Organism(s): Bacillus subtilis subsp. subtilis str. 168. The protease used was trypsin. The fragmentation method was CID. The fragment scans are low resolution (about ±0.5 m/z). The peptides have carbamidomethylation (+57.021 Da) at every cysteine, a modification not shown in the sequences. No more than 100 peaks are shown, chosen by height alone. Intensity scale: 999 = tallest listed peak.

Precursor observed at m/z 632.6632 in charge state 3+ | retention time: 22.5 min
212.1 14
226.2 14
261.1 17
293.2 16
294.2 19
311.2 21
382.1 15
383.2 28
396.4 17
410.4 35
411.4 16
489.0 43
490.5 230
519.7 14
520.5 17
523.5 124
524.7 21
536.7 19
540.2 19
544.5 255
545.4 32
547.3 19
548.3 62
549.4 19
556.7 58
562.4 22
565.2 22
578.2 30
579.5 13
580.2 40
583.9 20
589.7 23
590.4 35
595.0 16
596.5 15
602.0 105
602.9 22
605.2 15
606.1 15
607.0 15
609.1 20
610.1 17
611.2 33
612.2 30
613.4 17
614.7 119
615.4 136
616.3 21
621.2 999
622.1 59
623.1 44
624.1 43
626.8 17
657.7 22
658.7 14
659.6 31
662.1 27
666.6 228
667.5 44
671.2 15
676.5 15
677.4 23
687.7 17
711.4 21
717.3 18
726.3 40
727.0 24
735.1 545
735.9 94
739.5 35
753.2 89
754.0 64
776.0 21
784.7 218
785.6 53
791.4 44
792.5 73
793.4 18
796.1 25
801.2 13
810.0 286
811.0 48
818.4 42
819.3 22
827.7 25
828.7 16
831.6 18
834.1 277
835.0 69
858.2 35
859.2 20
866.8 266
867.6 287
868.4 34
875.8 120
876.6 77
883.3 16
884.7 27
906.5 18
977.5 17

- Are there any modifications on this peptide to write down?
  None to report.

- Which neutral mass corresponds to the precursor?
  A neutral mass of 1894.968 Da follows from (m/z − 1.00728) × 3.

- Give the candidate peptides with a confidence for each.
  QTVVHEDNAAIRGMINK
Assignment confidence: almost certain

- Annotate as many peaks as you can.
  b3-H2O = 311.2, y13(3+) = 490.5, y14(3+) = 523.5, y10(2+) = 544.5, b5-NH3 = 548.3, b5-NH3 13C = 549.4, y5 = 562.4, b5 = 565.2, y11(2+) = 602.0, y12(2+) = 666.6, b6-NH3 = 677.4, y13(2+) = 735.1, y14(2+) = 784.7, y15(2+) = 834.1, b16-H2O(2+) or b16-NH3(2+) = 866.8, b16(2+) or y16-H2O(2+) = 875.8

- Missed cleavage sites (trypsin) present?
  1 missed, following R12.

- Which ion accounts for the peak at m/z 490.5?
  The peak at m/z 490.5 is y13(3+): the last 13 residues (HEDNAAIRGMINK), charge 3+.

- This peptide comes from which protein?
  Large ribosomal subunit protein uL30 (rpmD, P19947), residues 33 to 49.

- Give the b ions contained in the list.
  b5.